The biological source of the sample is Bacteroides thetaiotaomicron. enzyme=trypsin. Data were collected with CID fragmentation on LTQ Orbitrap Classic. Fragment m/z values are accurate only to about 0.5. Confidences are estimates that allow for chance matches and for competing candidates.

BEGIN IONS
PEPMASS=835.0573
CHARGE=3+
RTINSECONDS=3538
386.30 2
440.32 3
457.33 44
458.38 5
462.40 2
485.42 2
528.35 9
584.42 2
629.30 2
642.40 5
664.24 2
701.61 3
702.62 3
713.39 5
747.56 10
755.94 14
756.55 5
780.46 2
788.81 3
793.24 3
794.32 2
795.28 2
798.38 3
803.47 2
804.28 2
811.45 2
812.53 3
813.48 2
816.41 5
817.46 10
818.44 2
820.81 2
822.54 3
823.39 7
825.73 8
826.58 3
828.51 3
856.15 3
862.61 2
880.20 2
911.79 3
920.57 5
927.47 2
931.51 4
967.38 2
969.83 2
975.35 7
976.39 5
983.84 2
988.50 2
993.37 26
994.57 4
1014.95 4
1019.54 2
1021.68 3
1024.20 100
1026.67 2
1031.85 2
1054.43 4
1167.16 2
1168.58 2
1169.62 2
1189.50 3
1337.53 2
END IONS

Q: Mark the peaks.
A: 440.32 is y4-NH3 | 457.33 is y4 | 458.38 is y4 iso1 | 528.35 is y5 | 642.40 is y6 | 664.24 is b6 | 713.39 is y7 | 747.56 is y14-NH3++ | 755.94 is y14++ | 788.81 is b14++ | 793.24 is b7 | 794.32 is b7 iso1 | 811.45 is y8-NH3 | 812.53 is y15++ | 828.51 is y8 | 856.15 is y16++ | 920.57 is y17++ | 931.51 is b17++ | 988.50 is b18++ | 993.37 is b9 | 994.57 is b9 iso1 | 1014.95 is b19-H2O++ | 1024.20 is b19++ | 1189.50 is b11

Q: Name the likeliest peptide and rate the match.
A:
1. TGNYEVESLPVEEEVDANAPANR	99%

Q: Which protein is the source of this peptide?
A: 3'-5' exonuclease domain-containing protein 2 (DW011_06945, A0A0P0FSZ7), residues 194 to 216.

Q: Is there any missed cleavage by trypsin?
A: No site was missed.

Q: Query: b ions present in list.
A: b6, b7, b9, b11, b14, b17, b18 and b19.

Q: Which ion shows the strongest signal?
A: The ion at m/z 1024.20 is b19++, corresponding to the first 19 residues (TGNYEVESLPVEEEVDANA), charge 2+.